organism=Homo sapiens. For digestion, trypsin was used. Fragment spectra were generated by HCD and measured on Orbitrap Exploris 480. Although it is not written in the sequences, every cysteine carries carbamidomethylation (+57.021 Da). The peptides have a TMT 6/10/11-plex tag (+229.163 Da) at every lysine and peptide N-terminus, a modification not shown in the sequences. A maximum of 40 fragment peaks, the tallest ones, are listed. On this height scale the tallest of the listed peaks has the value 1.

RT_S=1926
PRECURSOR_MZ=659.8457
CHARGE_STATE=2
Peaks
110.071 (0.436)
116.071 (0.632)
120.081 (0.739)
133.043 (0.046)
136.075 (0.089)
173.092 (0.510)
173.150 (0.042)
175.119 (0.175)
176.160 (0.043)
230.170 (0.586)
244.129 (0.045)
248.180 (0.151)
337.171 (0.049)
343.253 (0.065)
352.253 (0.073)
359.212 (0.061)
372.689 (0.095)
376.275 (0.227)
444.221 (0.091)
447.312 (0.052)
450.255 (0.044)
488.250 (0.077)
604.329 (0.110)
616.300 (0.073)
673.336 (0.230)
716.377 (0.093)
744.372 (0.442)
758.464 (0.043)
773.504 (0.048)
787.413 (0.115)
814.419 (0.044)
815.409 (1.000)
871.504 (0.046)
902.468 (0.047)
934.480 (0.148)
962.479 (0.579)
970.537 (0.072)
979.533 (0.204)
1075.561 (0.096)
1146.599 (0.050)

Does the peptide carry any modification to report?
Modifications to report: none.

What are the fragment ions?
y1 +P (116.071), y2 +G (173.092), y3 +A (244.129), b1 +E (359.212), b2 +E (488.250), b4 +QG (673.336), b5 +A (744.372), b6 +A (815.409), b7 +F (962.479), b8 +L (1075.561), b9 +A (1146.599), a5 (716.377), a6 (787.413), a7 (934.480), imm F (120.081), cleaved tag (230.170)

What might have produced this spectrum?
EEQGAAFLAGP, 99%

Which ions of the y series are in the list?
y1, y2 and y3.

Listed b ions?
b1, b2, b4, b5, b6, b7, b8 and b9.